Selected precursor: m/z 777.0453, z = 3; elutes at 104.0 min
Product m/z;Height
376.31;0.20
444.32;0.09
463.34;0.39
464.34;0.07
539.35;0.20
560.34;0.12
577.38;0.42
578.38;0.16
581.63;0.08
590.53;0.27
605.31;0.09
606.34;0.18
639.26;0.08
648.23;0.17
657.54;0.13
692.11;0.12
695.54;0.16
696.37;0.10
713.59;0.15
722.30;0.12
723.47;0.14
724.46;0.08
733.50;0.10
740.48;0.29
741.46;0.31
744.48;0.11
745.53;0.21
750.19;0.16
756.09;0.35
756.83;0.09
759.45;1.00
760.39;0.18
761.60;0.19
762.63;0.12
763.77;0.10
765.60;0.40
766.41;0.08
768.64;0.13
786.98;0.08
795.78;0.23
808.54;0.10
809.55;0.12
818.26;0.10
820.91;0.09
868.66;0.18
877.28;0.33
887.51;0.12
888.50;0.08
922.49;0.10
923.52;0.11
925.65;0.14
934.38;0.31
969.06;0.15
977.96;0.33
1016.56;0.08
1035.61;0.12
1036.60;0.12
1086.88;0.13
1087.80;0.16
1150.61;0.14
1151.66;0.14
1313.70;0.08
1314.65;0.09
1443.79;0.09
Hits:
- LTHDVELNLDYEM(+15.99)YNSK(+229.16): 0.99
Chemical formula: C99[13C]4H158N23[15N]O35S; Theoretical neutral mass: 2328.1147 Da; Mass error: -0.3 ppm; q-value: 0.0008; Source protein: Transferrin receptor protein 1 (Tfrc, Q62351); Location: 604-620; Stretches of unproven order: L1-E6
Annotation: 577.38 -> y3, 463.34 -> y2, 877.28 -> b14++, 934.38 -> b15++, 740.48 -> y4, 590.53 -> y7++, 376.31 -> y1, 761.60 -> y10++, 578.38 -> y3 13C, 695.54 -> y9-H2O++ or b6, 1150.61 -> b10, 657.54 -> b11++, 560.34 -> y3-NH3, 1035.61 -> b9, 887.51 -> y5, 818.26 -> y11++, 808.54 -> b7, 922.49 -> b8, 444.32 -> y5++, 1016.56 -> y6, 1313.70 -> b11, 888.50 -> y5 13C, 464.34 -> y2 13C

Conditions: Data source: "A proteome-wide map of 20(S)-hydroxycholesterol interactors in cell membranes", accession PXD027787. Source organism: Mus musculus. Conditions of this sample: strain: NIH3T3; material: cell lysate; extract: biotinylated 20(S)-hydroxycholesterol probe pulldown; method: TMT6plex labelling, real-time search. The protein sample was treated with trypsin for digestion. Peptide fragmentation: CID. Fragment m/z values are accurate only to about 0.5.